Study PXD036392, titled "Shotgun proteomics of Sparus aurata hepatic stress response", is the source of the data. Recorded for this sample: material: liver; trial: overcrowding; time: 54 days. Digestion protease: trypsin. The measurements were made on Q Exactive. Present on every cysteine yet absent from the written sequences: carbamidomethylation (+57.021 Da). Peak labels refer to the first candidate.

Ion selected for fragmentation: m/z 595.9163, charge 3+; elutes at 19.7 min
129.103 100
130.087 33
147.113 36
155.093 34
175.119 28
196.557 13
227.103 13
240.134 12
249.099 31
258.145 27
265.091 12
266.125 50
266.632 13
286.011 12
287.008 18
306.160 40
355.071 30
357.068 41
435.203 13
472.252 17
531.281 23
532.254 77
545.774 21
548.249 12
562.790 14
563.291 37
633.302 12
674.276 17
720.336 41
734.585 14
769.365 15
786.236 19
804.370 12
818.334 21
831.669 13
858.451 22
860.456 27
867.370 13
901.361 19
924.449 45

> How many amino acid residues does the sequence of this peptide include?
A total of 16 residues.

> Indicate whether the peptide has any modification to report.
Yes, record oxidation on M10.

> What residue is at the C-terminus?
R (arginine).

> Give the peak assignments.
y1 (175.119), y4²⁺ (266.632), y2 (306.160), y3 (435.203), y4 (532.254), y5 (633.302), b6 (674.276), y6 (720.336), b8 (818.334), y7 (867.370), b9-H2O (901.361)

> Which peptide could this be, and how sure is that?
KNDSDNSGTM[Oxidation]STPEMR, 99%

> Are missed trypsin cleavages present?
Missed after K1; count 1.

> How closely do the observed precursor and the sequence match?
The mass error is -1.9 ppm, as the calculated m/z is 595.9175.

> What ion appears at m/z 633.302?
The m/z 633.302 peak is y5, meaning the last 5 residues (TPEMR), charge 1+.

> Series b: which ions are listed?
b6 and b8.